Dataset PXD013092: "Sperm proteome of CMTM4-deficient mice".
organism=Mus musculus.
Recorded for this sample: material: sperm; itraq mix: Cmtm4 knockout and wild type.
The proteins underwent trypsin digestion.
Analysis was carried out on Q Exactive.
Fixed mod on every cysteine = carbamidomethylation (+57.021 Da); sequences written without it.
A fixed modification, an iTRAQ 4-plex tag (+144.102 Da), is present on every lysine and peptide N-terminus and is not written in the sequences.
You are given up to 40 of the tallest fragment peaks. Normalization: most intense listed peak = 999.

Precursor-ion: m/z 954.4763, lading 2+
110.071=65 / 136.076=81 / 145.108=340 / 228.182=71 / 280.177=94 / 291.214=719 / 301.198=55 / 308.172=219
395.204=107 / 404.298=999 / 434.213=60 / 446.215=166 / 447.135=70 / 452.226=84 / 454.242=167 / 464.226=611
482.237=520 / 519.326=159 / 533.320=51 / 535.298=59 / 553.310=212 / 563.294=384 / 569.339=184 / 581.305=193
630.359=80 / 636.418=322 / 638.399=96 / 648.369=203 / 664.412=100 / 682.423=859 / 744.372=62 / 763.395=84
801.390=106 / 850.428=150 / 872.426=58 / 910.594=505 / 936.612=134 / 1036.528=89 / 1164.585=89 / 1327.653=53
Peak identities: 291.214 (y1 +K), 404.298 (y2 +L), 519.326 (y3 +D), 648.369 (y4 +E), 763.395 (y5 +D), 850.428 (y6 +S), 1036.528 (y8 +SV), 1164.585 (y10 +GA), 1327.653 (y11 +Y), 308.172 (b1 +Y), 395.204 (b2 +S), 482.237 (b3 +S), 581.305 (b4 +V), 744.372 (b5 +Y), 801.390 (b6 +G), 872.426 (b7 +A), 630.359 (y4-H2O), 464.226 (b3-H2O), 563.294 (b4-H2O), 280.177 (a1), 454.242 (a3), 553.310 (a4), 447.135 (int. SDED), 136.076 (immonium Y), 145.108 (cleaved tag)
Suggested sequence: YSSVYGASVSDEDLK
Match confidence: confident, 99%
Precursor error: -1.2 ppm | Matched intensity: 68% | Bonds covered: 13 of 14 | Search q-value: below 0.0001 | From protein: MICOS complex subunit Mic19 (Chchd3, Q9CRB9)